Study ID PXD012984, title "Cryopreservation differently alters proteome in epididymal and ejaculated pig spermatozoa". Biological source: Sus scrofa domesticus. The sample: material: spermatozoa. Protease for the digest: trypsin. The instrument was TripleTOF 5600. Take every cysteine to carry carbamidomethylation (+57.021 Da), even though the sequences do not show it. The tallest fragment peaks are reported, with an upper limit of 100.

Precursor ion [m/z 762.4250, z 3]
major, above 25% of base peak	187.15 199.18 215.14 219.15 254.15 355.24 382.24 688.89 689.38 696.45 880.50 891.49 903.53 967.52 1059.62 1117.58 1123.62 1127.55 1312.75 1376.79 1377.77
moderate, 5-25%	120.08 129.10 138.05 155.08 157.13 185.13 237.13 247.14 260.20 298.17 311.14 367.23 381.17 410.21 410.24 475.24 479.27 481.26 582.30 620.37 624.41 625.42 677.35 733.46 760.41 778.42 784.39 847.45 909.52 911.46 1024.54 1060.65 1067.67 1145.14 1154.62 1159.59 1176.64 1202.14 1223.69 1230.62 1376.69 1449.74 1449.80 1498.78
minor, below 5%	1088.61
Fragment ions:
m/z 187.15: a2
m/z 215.14: b2
m/z 254.15: internal-PGV
m/z 260.20: y2
m/z 298.17: b3-H2O
m/z 367.23: y6++
m/z 410.21: internal-YFV
m/z 620.37: y5
m/z 688.89: y13++
m/z 733.46: y6
m/z 778.42: b7-H2O
m/z 880.50: y7
m/z 891.49: b8-H2O
m/z 903.53: y8-CH4SO
m/z 909.52: b8
m/z 967.52: y8
m/z 1059.62: y10-CH4SO
m/z 1123.62: y10
m/z 1312.75: y13-CH4SO
m/z 1376.79: y13
First choice: TLTYFVALPGVGVSM[+15.9949]LNVFLK, probability 90%
Modified residues: oxidation on M15 | Calculated monoisotopic mass: 2284.2541 Da | Precursor mass error: -0.4 ppm | Intensity explained: 48% | Bonds covered: 8 of 20 | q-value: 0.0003 | Taxon: Sus scrofa | Stretches of unproven order: T1-L2, T3-L8, P9-V11, G12-V13, N17-F19, L20-K21